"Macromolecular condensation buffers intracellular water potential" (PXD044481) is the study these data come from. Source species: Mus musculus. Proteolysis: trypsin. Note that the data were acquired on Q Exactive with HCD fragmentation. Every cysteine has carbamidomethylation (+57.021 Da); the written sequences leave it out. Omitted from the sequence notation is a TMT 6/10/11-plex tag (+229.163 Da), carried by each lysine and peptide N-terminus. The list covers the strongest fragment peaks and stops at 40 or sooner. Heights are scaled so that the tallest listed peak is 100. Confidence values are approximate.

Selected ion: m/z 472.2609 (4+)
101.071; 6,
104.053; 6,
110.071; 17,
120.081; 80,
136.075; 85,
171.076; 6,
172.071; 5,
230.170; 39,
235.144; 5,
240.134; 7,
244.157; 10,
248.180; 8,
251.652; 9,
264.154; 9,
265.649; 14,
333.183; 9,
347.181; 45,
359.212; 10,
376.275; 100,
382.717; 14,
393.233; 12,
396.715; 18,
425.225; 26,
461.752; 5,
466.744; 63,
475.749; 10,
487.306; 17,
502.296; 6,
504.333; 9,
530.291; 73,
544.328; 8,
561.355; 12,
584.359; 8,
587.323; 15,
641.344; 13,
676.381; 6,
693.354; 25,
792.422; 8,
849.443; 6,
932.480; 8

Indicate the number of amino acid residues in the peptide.
12 residues in total.

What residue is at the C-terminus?
Lysine, written K.

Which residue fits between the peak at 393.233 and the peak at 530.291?
Gap 137.058: histidine (H), residue mass 137.059.

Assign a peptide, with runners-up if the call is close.
YHYVGTFLDGQK - 99%

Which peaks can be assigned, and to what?
376.275 y1
504.333 y2
561.355 y3
676.381 y4
393.233 b1
530.291 b2
265.649 b2²⁺
693.354 b3
347.181 b3²⁺
792.422 b4
396.715 b4²⁺
849.443 b5
425.225 b5²⁺
475.749 b6²⁺
487.306 y2-NH3
244.157 y2-NH3²⁺
544.328 y3-NH3
932.480 b6-H2O
466.744 b6-H2O²⁺
502.296 a2
101.071 imm Q
110.071 imm H
120.081 imm F
136.075 imm Y
230.170 cleaved tag

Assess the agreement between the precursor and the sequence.
The theoretical value, m/z 472.2608, yields a relative error of +0.3 ppm.

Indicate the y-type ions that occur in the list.
y1, y2, y3 and y4.

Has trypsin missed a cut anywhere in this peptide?
Zero missed sites.

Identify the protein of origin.
Peptidyl-prolyl cis-trans isomerase FKBP9 (Fkbp9, Q9Z247), residues 59 to 70.